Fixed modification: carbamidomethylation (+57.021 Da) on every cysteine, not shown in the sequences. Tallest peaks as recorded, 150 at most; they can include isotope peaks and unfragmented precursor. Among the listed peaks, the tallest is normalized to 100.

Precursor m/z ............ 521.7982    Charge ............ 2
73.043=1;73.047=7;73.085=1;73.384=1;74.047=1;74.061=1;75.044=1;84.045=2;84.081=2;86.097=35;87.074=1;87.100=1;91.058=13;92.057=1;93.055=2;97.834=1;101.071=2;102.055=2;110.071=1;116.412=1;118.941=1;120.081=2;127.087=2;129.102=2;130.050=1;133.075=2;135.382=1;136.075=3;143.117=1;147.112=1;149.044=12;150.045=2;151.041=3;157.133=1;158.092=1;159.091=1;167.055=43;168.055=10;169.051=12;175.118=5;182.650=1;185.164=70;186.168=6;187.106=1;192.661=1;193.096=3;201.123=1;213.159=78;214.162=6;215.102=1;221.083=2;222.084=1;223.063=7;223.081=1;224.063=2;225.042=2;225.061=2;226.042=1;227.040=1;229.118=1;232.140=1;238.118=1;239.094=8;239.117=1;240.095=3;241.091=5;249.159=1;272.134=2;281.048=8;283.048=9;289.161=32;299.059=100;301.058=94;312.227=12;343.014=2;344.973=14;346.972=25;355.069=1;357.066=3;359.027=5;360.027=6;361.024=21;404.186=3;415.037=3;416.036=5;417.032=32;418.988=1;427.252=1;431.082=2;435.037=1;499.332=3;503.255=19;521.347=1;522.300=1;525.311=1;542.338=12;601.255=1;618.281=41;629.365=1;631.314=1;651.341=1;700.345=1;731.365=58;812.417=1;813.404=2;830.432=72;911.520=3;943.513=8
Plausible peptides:
1. VLVLDVDNR - 99%
PTMs: none; Formula: C45H79N13O15; Theoretical neutral mass: 1041.5819 Da; Mass error: -0.0 ppm; Bonds covered: 8 of 8; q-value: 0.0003; Protein: Polyribonucleotide nucleotidyltransferase (pnp, Q9HV59); Residues: 675-683; Species: Pseudomonas aeruginosa; Neutral mass: 1041.582 Da; Residues whose order the peaks leave open: none
Fragment matches:
86.097	L/I immonium
87.100	L/I immonium isotope
158.092	y1-17
175.118	y1
185.164	a2
186.168	a2 isotope
187.106	internal DV-28
201.123	internal LD-28
213.159	b2
214.162	b2 isotope
215.102	internal DV
229.118	internal LD
272.134	y2-17
289.161	y2
312.227	b3
404.186	y3
427.252	internal VLDV
503.255	y4
601.255	y5-17
618.281	y5
731.365	y6
812.417	y7-18
813.404	y7-17
830.432	y7
943.513	y8

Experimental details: Sample: Pseudomonas aeruginosa BWHPSA046. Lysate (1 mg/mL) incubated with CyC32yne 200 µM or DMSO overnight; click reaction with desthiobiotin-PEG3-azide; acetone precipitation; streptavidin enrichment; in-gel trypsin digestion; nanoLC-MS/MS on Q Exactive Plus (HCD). For digestion, trypsin was used. Note that the instrument was Q Exactive Plus. Fragment m/z values are singly charged equivalents where a charge could be assigned, and as recorded otherwise.